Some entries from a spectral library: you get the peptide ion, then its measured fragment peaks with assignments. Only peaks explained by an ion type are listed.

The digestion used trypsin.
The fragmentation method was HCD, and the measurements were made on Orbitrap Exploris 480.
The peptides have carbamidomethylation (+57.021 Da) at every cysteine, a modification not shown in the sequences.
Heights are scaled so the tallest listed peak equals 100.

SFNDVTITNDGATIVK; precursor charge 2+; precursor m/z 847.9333
120.081 [25.51] (immonium F)
129.102 [31.79] (y1-H2O)
147.113 [24.84] (y1)
207.113 [59.54] (a2)
235.107 [44.87] (b2)
246.184 [11.74] (y2)
329.143 [15.65] (NDV internal)
349.151 [8.96] (b3)
377.147 [10.20] (FND internal)
446.170 [8.82] (b4-H2O)
460.311 [14.98] (y4)
464.176 [52.54] (b4)
588.378 [17.23] (y6)
646.277 [9.05] (b6-H2O)
817.445 [16.98] (y8)
918.490 [61.10] (y9)
1031.574 [34.49] (y10)
1132.620 [100.00] (y11)
1231.678 [14.95] (y12)
1346.730 [10.87] (y13)
Probability: 99%